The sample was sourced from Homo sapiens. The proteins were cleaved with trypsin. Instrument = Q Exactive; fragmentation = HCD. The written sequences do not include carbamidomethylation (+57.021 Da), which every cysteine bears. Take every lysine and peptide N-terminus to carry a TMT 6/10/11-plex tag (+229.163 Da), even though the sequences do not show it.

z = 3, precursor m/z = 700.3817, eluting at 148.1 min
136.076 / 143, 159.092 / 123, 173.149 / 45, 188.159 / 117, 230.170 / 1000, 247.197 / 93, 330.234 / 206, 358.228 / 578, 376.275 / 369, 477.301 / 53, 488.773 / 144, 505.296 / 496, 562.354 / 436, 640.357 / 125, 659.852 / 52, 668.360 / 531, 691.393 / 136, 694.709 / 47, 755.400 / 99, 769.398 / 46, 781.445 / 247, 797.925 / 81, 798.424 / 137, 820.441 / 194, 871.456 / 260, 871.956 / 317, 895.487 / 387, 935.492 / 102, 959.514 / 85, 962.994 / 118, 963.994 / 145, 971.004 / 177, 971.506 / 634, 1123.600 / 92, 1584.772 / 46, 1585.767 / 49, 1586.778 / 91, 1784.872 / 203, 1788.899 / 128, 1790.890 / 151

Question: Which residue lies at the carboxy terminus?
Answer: K, lysine.

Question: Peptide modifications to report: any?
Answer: No modifications to list.

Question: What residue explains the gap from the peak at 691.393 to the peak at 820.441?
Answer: It works out to 129.048, which fits glutamate (E) (residue mass 129.043).

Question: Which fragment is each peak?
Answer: 376.275 y1 +K | 562.354 y2 +W | 691.393 y3 +E | 820.441 y4 +E | 488.773 y5^2 +R | 659.852 y8^2 +NVE | 797.925 y10^2 +YI | 871.456 y11^2 +F | 358.228 b1 +Q | 505.296 b2 +F | 668.360 b3 +Y | 781.445 b4 +I | 895.487 b5 +N | 1123.600 b7 +VE | 640.357 b8^2 +R | 769.398 b10^2 +EE | 959.514 y5-NH3 | 330.234 a1 | 477.301 a2 | 694.709 precursor-NH3^3 | 136.076 immonium Y | 159.092 immonium W | 230.170 tag ion | 798.424 y10^2 M+1 | 871.956 y11^2 M+1

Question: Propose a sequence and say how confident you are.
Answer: QFYINVEREEWK, probability 99%

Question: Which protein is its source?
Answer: Eukaryotic initiation factor 4A-I (EIF4A1, P60842), residues 248 to 259; number of other genes with the same peptide: 1.

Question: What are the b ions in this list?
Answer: b1, b2, b3, b4, b5, b7, b8 and b10.